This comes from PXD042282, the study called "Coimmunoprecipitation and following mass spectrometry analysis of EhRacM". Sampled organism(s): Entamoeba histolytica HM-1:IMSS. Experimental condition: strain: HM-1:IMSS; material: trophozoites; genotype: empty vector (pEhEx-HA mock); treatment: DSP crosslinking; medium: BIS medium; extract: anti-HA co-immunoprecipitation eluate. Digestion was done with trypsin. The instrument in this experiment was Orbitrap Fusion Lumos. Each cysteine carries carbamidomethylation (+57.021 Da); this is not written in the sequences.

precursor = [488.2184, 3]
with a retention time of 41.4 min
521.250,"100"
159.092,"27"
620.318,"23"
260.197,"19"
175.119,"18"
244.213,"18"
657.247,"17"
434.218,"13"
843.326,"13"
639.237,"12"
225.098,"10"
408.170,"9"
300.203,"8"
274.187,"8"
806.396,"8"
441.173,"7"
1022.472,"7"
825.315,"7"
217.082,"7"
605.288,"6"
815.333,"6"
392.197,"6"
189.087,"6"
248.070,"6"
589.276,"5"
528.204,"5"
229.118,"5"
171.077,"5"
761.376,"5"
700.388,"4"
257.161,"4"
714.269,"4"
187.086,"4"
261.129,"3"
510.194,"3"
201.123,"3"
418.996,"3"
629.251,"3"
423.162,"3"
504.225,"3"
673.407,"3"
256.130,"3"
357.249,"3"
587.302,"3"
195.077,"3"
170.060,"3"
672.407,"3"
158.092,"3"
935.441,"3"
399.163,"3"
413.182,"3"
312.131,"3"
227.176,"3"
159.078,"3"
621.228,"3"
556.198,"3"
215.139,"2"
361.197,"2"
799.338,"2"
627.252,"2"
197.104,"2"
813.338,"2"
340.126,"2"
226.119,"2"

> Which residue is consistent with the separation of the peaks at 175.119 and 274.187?
The difference is 99.068, which corresponds to valine (V), residue mass 99.068.

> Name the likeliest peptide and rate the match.
TDSHSEWVSCVR (99%)

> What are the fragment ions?
m/z 521.25: y4
m/z 159.09: Imm-W
m/z 620.32: y5
m/z 175.12: y1
m/z 657.25: b6
m/z 434.22: y3
m/z 843.33: b7
m/z 639.24: b6-H2O
m/z 225.10: internal-SH
m/z 274.19: y2
m/z 806.40: y6
m/z 441.17: b4
m/z 1022.47: y8
m/z 825.32: b7-H2O
m/z 217.08: b2
m/z 815.33: a7
m/z 189.09: a2
m/z 248.07: internal-SC
m/z 528.20: b5
m/z 257.16: y2-NH3
m/z 261.13: y4++
m/z 510.19: b5-H2O
m/z 629.25: a6
m/z 423.16: b4-H2O
m/z 504.23: y4-NH3
m/z 158.09: y1-NH3
m/z 935.44: y7
m/z 312.13: internal-SHS
m/z 197.10: internal-SH-CO
m/z 340.13: internal-DSH

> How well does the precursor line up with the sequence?
The calculated value is m/z 488.2175, and the resulting error is +1.8 ppm.

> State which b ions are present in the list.
b2, b4, b5, b6 and b7.

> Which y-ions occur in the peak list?
y1, y2, y3, y4, y5, y6, y7 and y8.

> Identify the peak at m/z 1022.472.
m/z 1022.472 is identified as y8, representing the last 8 residues (SEWVSCVR), charge 1+.